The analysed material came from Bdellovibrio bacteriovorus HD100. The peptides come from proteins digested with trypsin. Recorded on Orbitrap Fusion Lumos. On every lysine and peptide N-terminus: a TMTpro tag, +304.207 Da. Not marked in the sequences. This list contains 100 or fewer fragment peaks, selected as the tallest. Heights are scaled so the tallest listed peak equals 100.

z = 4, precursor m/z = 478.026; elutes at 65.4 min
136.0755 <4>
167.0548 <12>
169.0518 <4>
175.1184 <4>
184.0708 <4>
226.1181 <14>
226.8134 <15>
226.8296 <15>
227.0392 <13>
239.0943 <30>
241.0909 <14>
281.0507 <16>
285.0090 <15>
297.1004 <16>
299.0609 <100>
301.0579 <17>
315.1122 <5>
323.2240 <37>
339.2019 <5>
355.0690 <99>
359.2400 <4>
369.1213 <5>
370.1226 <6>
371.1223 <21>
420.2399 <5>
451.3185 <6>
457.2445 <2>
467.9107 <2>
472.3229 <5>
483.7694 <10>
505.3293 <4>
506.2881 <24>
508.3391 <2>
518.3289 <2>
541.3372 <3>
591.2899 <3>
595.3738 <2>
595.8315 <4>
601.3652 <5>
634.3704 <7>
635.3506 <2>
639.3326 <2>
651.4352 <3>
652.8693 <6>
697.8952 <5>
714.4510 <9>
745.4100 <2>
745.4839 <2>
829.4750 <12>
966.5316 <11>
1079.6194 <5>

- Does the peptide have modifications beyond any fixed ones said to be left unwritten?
  No, nothing to report.

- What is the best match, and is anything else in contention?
  NSVPQIHDIELAIR
Est. probability: 90%
Competing matches: NSVPQLHDIEIAIR 5%

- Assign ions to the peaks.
  175.1184: y1, 359.2400: y3, 472.3229: y4, 483.7694: y8^2, 506.2881: b2, 595.8315: y10-NH3^2, 601.3652: y5, 652.8693: y11^2, 714.4510: y6, 829.4750: y7, 966.5316: y8, 1079.6194: y9

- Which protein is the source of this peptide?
  3-methyl-2-oxobutanoate dehydrogenase (2-methylpropanoyl-transferring) (Bd0974, Q6MP89), residues 331 to 344.

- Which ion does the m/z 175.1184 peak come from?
  That peak, m/z 175.1184, is y1: the last residue (R), charge 1+.